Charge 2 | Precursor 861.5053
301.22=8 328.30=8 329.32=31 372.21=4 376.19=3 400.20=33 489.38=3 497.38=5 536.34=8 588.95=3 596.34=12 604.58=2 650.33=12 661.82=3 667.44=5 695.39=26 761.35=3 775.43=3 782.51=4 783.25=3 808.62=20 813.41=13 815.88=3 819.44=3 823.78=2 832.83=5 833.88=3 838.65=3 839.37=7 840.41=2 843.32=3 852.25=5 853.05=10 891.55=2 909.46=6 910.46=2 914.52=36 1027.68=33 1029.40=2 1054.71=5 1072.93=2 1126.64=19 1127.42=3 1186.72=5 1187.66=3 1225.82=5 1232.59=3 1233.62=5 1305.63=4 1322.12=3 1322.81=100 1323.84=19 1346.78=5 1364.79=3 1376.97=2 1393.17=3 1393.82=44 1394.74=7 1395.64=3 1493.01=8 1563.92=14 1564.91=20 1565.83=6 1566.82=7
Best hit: [+229.1629]-VAPVVITYNC[+57.0215]K[+229.1629]
Assignment confidence: 0.99
Mods: a TMT 6/10/11-plex tag on the N-terminus, carbamidomethylation on C10 and a TMT 6/10/11-plex tag on K11
Chemical formula: C73[13C]8H134N16[15N]2O20S
Calculated mass: 1720.9952 Da
Precursor error: +0.5 ppm
Matched intensity: 72%
Bonds covered: 10 of 10
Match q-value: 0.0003
Taxon: Homo sapiens
Residues whose order the peaks leave open: none
Annotated peaks: y1 at 376.19, y2 at 536.34, y3 at 650.33, y4 at 813.41, y5 at 914.52, y6 at 1027.68, y7 at 1126.64, y8 at 1225.82, y9 at 1322.81, y10 at 1393.82, b1 at 329.32, b2 at 400.20, b3 at 497.38, b4 at 596.34, b5 at 695.39, b6 at 808.62, b9 at 1186.72, b10 at 1346.78, b7-H2O at 891.55, b8-H2O at 1054.71, a1 at 301.22, a2 at 372.21, b9 13C at 1187.66, y9 13C at 1323.84, y10 13C at 1394.74

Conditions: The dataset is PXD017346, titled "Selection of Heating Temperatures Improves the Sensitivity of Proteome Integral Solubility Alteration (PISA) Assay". The sample originates from Homo sapiens. Sample conditions: material: cell line lysate. Enzyme: trypsin. Data were collected with CID fragmentation on Orbitrap Fusion. Fragment tolerance: 0.5 m/z.